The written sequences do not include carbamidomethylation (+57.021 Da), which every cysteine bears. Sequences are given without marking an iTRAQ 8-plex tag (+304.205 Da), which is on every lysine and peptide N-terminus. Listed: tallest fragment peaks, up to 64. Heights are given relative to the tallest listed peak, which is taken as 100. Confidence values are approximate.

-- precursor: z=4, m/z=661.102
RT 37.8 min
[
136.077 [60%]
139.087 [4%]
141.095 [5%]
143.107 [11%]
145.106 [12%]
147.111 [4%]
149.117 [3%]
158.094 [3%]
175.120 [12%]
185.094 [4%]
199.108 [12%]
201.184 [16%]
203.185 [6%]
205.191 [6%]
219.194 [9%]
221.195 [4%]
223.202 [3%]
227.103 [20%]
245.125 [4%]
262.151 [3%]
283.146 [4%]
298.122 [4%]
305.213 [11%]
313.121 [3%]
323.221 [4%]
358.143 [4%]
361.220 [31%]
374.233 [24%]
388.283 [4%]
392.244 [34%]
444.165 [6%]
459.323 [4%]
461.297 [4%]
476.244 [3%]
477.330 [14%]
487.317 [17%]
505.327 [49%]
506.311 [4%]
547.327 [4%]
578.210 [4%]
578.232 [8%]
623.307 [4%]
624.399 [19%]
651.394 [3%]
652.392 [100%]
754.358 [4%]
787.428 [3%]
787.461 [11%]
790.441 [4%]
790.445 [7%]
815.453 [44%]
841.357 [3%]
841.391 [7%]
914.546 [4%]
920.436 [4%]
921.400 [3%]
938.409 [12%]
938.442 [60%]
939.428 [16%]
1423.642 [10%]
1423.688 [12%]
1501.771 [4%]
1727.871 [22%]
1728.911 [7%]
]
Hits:
#1 SIFYVPEMKPSMFDVSR (high)
Mods: only the fixed ones; Calculated monoisotopic mass: 2640.3905 Da; Explained intensity: 71%; Bonds covered: 14 of 16; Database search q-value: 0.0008; Observed mass: 2640.379 Da
Peaks accounted for: 175.120 (y1) | 262.151 (y2) | 361.220 (y3) | 476.244 (y4) | 623.307 (y5) | 754.358 (y6) | 841.391 (y7) | 938.442 (y8) | 1501.771 (y10) | 1727.871 (y12) | 392.244 (b1) | 505.327 (b2) | 652.392 (b3) | 815.453 (b4) | 914.546 (b5) | 158.094 (y1-NH3) | 245.125 (y2-NH3) | 920.436 (y8-H2O) | 921.400 (y8-NH3) | 487.317 (b2-H2O) | 477.330 (a2) | 624.399 (a3) | 787.461 (a4) | 185.094 (int(PS)) | 199.108 (int(PE-CO)) | 227.103 (int(PE)) | 358.143 (int(PEM)) | 790.441 (int(PEMK)) | 136.077 (imm(Y)) | 305.213 (tag ion)

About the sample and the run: Organism of origin: Felis catus. Proteolysis was carried out with trypsin. Instrument for these spectra: TripleTOF 5600.